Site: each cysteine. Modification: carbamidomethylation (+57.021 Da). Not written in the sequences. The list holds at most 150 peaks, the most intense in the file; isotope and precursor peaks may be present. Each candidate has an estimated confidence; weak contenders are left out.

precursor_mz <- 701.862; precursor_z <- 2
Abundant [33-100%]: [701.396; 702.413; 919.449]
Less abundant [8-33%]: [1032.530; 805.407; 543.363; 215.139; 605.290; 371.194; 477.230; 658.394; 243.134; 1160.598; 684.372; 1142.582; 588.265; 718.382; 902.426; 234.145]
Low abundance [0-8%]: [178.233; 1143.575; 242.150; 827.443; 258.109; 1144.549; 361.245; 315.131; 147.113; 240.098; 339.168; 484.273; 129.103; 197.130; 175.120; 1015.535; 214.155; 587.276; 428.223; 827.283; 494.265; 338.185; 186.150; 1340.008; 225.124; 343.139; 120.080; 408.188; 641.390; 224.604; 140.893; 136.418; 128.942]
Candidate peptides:
* LEQLNSIQNESK (prob. 99%)
PTMs: none
Monoisotopic mass: 1401.7100 Da
Intensity explained: 50%
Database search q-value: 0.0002
Order not shown by the fragments: L1-E2, N9-E10
Peaks accounted for: y8 = 919.449; y9 = 1032.530; y7 = 805.407; a2 = 215.139; y5 = 605.290; b3 = 371.194; y4 = 477.230; b2 = 243.134; y10 = 1160.598; y10-H2O = 1142.582; y5-NH3 = 588.265; y6 = 718.382; y8-NH3 = 902.426; y2 = 234.145; int. QL = 242.150; int. EQ = 258.109; y1 = 147.113; int. EQ-H2O = 240.098; b4 = 484.273; y1-H2O = 129.103; int. QL-CO = 214.155; y5-H2O = 587.276; b2-H2O = 225.124

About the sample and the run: Species in the dataset: Spodoptera frugiperda and Trichoplusia ni. The sample: strain: High Five; material: cells; extract: tryptic peptides, high pH reversed-phase prefractionated; method: MaxQuant Andromeda peak list, HCD FTMS. Digestion enzyme: trypsin. Processing: isotope clusters collapsed and converted to charge 1; other peaks left as measured.